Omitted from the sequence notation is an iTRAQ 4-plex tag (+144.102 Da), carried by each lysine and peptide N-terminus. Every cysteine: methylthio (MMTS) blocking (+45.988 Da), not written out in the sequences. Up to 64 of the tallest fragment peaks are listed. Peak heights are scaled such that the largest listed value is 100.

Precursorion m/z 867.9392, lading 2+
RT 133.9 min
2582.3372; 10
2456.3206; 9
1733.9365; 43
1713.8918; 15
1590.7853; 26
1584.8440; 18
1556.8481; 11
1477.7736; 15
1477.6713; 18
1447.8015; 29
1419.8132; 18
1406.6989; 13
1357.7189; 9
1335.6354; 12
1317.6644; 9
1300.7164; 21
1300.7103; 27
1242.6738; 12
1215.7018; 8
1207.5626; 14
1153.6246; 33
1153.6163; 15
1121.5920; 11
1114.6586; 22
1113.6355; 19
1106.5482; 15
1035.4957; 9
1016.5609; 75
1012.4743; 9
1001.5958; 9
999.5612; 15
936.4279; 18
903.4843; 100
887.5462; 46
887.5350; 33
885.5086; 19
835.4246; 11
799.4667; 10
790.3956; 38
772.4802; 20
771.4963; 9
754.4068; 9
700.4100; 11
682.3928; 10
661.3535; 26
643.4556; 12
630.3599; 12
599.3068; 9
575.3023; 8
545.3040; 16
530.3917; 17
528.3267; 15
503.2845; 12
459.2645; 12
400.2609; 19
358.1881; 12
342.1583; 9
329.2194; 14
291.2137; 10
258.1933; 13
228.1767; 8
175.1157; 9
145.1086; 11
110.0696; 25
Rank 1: LAAQTAVLCEGLAER, confident, 99%
Modifications: only the fixed ones; Formula: C70[13C]3H127N20[15N]O23S2; Theoretical neutral mass: 1733.8926 Da; Backbone bonds with an ion: 9 of 14; From protein: Glutamate-1-semialdehyde 2,1-aminomutase (hemL, B5ERN9); Protein positions: 325-339; Protein's organism: Acidithiobacillus ferrooxidans; Precursor neutral mass: 1733.864 Da; Stretches of unproven order: L8-E10, G11-E14
Peaks accounted for: 145.1086: cleaved tag; 175.1157: y1; 258.1933: b1; 400.2609: b3; 528.3267: b4; 545.3040: y5; 682.3928: b6-H2O; 700.4100: b6; 799.4667: b7; 936.4279: y8; 1035.4957: y9; 1106.5482: y10; 1207.5626: y11; 1335.6354: y12; 1406.6989: y13

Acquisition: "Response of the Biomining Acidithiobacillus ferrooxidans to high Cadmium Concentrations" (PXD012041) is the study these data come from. The biological material was derived from Acidithiobacillus ferrooxidans ATCC 53993. The study asks how the biomining acidophile Acidithiobacillus ferrooxidans ATCC 53993 copes with high cadmium concentrations. Cells grown without cadmium, cells adapted to 100 mM CdSO4 and cells given a 60 min shock in 75 mM CdSO4 were compared by iTRAQ 4-plex quantitative proteomics. The three labelled samples were pooled into one mix, which was injected three times as technical replicates. Experimental condition: strain: ATCC 53993; material: cells; itraq mix: control (114), adapted to 100 mM CdSO4 (115), 60 min shock in 75 mM CdSO4 (116). Proteins were digested with trypsin. Tandem mass spectra were obtained on TripleTOF 5600.